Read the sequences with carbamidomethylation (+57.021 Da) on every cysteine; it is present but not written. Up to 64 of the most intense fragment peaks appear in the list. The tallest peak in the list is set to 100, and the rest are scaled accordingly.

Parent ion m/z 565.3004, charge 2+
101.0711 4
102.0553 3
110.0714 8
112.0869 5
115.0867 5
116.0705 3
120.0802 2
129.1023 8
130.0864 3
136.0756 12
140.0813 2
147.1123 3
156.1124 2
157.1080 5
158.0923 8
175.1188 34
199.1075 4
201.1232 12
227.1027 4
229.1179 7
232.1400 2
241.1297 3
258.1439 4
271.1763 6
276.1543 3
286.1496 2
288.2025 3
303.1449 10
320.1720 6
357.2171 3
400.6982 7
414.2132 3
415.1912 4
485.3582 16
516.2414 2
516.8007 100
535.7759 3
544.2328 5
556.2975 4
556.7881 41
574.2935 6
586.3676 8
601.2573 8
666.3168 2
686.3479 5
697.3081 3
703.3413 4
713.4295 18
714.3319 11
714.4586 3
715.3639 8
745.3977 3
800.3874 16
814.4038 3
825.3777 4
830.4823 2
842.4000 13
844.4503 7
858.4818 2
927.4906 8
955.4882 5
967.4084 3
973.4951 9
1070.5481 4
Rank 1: REEEGLQLR (0.50); or REEEGIQLR (0.50)
The sequence fits with Ile and with Leu.
Fragment ions for the first candidate:
ion	m/z
imm Q	101.0711
imm E	102.0553
imm R-NH3	112.0869
y1-H2O	157.1080
y1-NH3	158.0923
y1	175.1188
y2-NH3	271.1763
b2	286.1496
y2	288.2025
y7-NH3++	414.2132
b3	415.1912
a4	516.2414
b4	544.2328
precursor-H2O++	556.2975
precursor-NH3++	556.7881
y5	586.3676
b5	601.2573
a6	686.3479
b6-NH3	697.3081
b6	714.3319
a7	814.4038
b7-NH3	825.3777
b7	842.4000
y7	844.4503
a8	927.4906
b8	955.4882
y8	973.4951

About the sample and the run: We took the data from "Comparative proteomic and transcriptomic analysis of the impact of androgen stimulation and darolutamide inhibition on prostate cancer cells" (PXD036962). The sample derives from Homo sapiens. The sample: strain: VCaP; material: prostate cancer cell line. The peptides result from digestion with trypsin. For these measurements the instrument was Q Exactive Plus and fragmentation was done by HCD.